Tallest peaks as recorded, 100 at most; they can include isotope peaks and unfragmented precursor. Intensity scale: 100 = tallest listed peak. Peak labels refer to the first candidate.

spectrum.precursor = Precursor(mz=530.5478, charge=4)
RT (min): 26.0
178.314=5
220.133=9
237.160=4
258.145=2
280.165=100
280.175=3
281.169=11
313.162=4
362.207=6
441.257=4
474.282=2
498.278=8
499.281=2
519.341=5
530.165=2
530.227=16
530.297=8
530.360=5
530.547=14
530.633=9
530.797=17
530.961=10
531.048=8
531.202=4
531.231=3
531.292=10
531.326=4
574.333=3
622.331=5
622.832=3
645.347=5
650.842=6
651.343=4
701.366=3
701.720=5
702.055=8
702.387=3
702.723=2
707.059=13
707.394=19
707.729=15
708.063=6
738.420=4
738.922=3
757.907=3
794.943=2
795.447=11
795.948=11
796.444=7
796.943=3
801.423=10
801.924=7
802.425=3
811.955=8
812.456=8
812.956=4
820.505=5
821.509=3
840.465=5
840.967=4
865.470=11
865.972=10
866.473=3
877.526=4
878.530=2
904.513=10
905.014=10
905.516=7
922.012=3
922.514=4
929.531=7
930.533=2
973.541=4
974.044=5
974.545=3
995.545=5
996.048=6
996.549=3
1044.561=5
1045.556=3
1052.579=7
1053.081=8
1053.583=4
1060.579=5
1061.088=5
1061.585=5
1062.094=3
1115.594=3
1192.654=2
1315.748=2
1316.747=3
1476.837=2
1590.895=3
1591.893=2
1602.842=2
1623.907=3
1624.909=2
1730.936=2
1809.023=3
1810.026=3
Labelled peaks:
- z4, 519.341
- z7, 820.505
- z8, 877.526
- z14 2+, 738.420
- z15 2+, 811.955
- z16 2+, 840.465
- z17 2+, 904.513
- c3, 313.162
- c4, 441.257
- c5, 498.278
- c6, 645.347
- c9, 929.531
- c11, 1115.594
- c12 2+, 622.331
- c13 2+, 650.842
- c15 2+, 757.907
- c16 2+, 801.423
- c17 2+, 865.470
- c18 2+, 922.012
- c19 2+, 995.545
- z7+H, 821.509
- z8+H, 878.530
- z11+H, 1192.654
- z14+H, 1476.837
- z15+H, 1623.907
- z17+H, 1809.023
- precursor 4+, 530.547
- precursor 3+, 707.059
- c5 iso1, 499.281
- precursor 4+ iso1, 530.797
- precursor 4+ iso2, 531.048
- c12 2+ iso1, 622.832
- c13 2+ iso1, 651.343
- precursor 3+ iso1, 707.394
- precursor 3+ iso2, 707.729
- precursor 3+ iso3, 708.063
- z14 2+ iso1, 738.922
- c16 2+ iso1, 801.924
- c16 2+ iso2, 802.425
- z15 2+ iso1, 812.456
- z15 2+ iso2, 812.956
- z16 2+ iso1, 840.967
- c17 2+ iso1, 865.972
- c17 2+ iso2, 866.473
- z17 2+ iso1, 905.014
- z17 2+ iso2, 905.516
- c18 2+ iso1, 922.514
- c9 iso1, 930.533
- c19 2+ iso1, 996.048
- c19 2+ iso2, 996.549
- z15+H iso1, 1624.909
- z17+H iso1, 1810.026
Top hit: SAHKGFKGVDAQGTLSKIFK, confident
Modified residues: none
Molecular formula: C96H155N27O27
Calculated monoisotopic mass: 2118.1586 Da
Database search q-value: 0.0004
Protein match: Myelin basic protein (MBP, P02686)
Order taken from the database: S1-H3, K7-V9, D10-A11, T14-L15

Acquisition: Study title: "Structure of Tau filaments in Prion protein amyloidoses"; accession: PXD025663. The sample was prepared from Homo sapiens. The proteins had been digested by trypsin. MS/MS on Orbitrap Fusion Lumos, fragmentation by EThcD.